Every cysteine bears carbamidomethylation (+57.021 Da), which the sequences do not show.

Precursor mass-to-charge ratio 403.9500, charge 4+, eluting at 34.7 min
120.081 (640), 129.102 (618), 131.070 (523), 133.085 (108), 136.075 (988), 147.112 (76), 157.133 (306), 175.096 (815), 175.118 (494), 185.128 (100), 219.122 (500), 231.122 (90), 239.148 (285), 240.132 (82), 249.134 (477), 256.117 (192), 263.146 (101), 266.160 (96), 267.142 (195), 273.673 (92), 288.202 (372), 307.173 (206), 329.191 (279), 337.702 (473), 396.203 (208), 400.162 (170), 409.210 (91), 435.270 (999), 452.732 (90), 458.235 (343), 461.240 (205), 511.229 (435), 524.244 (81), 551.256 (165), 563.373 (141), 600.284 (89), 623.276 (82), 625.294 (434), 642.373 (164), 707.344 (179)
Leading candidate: KHFDYNDEKFLR with an M+1 precursor
ID confidence: 55%
Alternative assignments: KHFDYN(deam)DEKFLR - 30%
Either deamidation, or the instrument picked a heavier isotope.
From protein: Cytochrome P450 2E1 (CYP2E1, P05181)
Measured neutral mass: 1611.771 Da (M+1 peak)
What each peak is, taking the likeliest candidate: 120.081 [imm. F] | 136.075 [imm. Y] | 175.118 [y1] | 249.134 [b2-NH3] | 256.117 [b4-NH3^2+] | 266.160 [b2] | 273.673 [y4-NH3^2+] | 288.202 [y2] | 337.702 [y5-H2O^2+] | 396.203 [b3-NH3] | 400.162 [HFD internal] | 435.270 [y3] | 452.732 [y7-NH3^2+] | 461.240 [y7^2+] | 511.229 [b4-NH3] | 600.284 [y9^2+]

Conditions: Source species: Homo sapiens. The digest was prepared with trypsin. Fragmentation mode: HCD.